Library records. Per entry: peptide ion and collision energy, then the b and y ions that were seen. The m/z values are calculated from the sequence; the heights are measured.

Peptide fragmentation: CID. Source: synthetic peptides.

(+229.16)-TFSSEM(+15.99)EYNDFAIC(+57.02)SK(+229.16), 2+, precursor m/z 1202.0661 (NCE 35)
(376.28;909) "y1"
(463.31;1817) "y2"
(623.34;4545) "y3"
(736.42;2727) "y4"
(781.39;2727) "b5"
(807.46;1817) "y5"
(954.53;9999) "y6"
(1057.47;1817) "b7"
(1069.55;1817) "y7"
(1183.60;4545) "y8"
(1346.66;2727) "y9"
(1449.60;3635) "b10"
(1475.70;909) "y10"
(1596.67;909) "b11"
(1667.71;909) "b12"
(1780.79;1817) "b13"

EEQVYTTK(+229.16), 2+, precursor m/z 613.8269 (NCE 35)
(259.09;100) "b2"
(371.22;200) "y4 2+"
(376.28;3999) "y1"
(387.15;1200) "b3"
(477.32;5000) "y2"
(484.78;1300) "y6 2+"
(486.22;2300) "b4"
(549.31;200) "y7 2+"
(578.37;9599) "y3"
(649.28;2500) "b5"
(741.43;9999) "y4"
(750.33;1500) "b6"
(840.50;1600) "y5"
(851.38;800) "b7"
(968.56;200) "y6"

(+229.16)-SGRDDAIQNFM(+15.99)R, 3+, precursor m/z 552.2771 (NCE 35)
(323.18;1111) "b4 2+"
(380.69;9999) "b5 2+"
(536.78;1111) "b8 2+"
(667.34;1111) "b10 2+"
(740.86;2221) "b11 2+"
(831.42;2221) "b6"
(895.45;2221) "y7"